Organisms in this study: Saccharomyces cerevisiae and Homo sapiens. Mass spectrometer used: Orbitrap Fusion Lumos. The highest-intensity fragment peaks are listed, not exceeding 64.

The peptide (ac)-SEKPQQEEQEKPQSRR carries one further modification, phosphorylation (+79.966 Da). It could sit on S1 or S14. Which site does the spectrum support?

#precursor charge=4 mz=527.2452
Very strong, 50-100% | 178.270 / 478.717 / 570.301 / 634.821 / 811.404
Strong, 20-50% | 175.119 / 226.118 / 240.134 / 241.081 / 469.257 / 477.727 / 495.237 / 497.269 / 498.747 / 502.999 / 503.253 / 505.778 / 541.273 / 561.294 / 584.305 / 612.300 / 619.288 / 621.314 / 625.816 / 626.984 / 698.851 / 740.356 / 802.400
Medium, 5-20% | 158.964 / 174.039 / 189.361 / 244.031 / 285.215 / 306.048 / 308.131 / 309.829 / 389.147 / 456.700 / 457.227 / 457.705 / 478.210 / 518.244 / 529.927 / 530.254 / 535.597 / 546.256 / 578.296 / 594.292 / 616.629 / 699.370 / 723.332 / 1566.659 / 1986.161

Checked against b5 at 612.300, y14(3+) at 616.629 and b6 at 740.356: S14 fits, no fit for S1. The location is S14: (ac)-SEKPQQEEQEKPQS(ph)RR.

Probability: 0.99
Annotation: 570.301: y9-H3PO4(2+), 634.821: y10-H3PO4(2+), 811.404: y13-H3PO4(2+), 698.851: y11-H3PO4(2+), 584.305: a5, 175.119: y1, 612.300: b5, 505.778: y8-H3PO4(2+), 740.356: b6, 241.081: b2-H2O, 619.288: y9(2+), 546.256: y8-NH3(2+), 616.629: y14(3+), 723.332: y5, 594.292: b5-H2O